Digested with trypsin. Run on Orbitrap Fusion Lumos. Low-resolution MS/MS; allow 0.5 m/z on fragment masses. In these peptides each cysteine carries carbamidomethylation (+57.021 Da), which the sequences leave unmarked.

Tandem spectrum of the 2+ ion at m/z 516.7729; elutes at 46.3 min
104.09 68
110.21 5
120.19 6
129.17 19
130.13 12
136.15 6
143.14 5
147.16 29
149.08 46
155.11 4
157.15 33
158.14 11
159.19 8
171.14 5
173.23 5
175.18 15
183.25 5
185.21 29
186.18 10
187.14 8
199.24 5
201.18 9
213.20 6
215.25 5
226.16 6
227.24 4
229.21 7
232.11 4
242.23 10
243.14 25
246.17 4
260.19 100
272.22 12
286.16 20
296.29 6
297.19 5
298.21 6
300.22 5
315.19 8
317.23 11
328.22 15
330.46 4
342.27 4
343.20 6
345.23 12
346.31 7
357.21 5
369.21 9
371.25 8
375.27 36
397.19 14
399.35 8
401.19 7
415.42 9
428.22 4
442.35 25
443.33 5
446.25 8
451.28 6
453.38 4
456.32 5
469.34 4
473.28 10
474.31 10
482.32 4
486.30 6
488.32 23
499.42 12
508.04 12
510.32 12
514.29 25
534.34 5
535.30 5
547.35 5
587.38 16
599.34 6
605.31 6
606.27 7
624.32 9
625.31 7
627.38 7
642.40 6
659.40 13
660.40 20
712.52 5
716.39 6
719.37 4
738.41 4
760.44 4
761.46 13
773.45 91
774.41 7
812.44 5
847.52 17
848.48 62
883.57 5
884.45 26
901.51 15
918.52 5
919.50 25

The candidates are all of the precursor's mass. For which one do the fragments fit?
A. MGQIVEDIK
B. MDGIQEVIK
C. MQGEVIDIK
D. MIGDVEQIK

Answer: C, MQGEVIDIK.

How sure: confident
Peak assignments: 147.16 is y1 | 260.19 is y2 | 375.27 is y3 | 488.32 is y4 | 587.38 is y5 | 716.39 is y6 | 773.45 is y7 | 901.51 is y8 | 317.23 is b3 | 446.25 is b4 | 129.17 is y1-18 | 242.23 is y2-18 | 357.21 is y3-18 | 883.57 is y8-18 | 884.45 is y8-17 | 428.22 is b4-18 | 232.11 is a2 | 243.14 is b2-17 or y2-17 | 508.04 is prec-18(2+) | 774.41 is y7 13C